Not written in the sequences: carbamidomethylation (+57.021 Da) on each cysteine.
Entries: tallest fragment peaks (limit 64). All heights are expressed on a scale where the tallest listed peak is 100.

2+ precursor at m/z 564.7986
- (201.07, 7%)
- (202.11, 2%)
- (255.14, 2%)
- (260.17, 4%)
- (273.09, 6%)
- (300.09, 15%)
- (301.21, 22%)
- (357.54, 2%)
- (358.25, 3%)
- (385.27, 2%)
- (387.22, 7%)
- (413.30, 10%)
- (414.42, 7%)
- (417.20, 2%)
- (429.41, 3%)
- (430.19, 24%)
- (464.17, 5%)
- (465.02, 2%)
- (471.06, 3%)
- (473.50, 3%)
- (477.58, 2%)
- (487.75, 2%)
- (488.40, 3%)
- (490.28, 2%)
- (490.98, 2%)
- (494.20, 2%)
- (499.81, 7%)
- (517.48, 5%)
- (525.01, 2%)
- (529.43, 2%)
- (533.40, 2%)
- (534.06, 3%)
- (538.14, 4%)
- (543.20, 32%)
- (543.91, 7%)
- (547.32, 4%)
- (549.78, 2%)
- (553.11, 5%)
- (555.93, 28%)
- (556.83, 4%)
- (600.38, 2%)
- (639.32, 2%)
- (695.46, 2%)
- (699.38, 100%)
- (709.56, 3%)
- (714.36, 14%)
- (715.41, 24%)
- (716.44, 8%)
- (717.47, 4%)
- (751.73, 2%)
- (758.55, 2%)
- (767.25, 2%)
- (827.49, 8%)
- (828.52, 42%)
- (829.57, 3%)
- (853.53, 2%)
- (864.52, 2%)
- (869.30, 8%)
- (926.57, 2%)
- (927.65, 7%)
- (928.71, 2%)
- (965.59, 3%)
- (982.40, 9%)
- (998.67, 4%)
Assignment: (+43.01)-SGLEPENVLK
Match confidence: fairly confident, 85%
Other contenders: something unlisted, doubtful, 15%
Monoisotopic mass: 1127.5823 Da; Mass error: +0.3 ppm; Bonds covered: 5 of 9; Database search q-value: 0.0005; Source protein: Uncharacterized oxidoreductase YkwC (ykwC, O34948); Position in protein: 196-205; Species: Bacillus subtilis; Stretches of unproven order: G2-L3, P5-V8
Interpreted peaks:
260.17  y2
699.38  y6
828.52  y7
998.67  y9
499.81  y9 2+
301.21  b3
430.19  b4
869.30  b8
982.40  b9
273.09  a3
555.93  precursor-H2O 2+
829.57  y7 iso1

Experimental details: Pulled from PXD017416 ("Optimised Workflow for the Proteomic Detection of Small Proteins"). Organism: Bacillus subtilis subsp. subtilis str. 168. Sample conditions: strain: 168 trp+; material: cells; extract: Lys-C digest; method: LTQ Orbitrap Elite, CID. The method of fragmentation was CID. The fragment scans are low resolution (about ±0.5 m/z).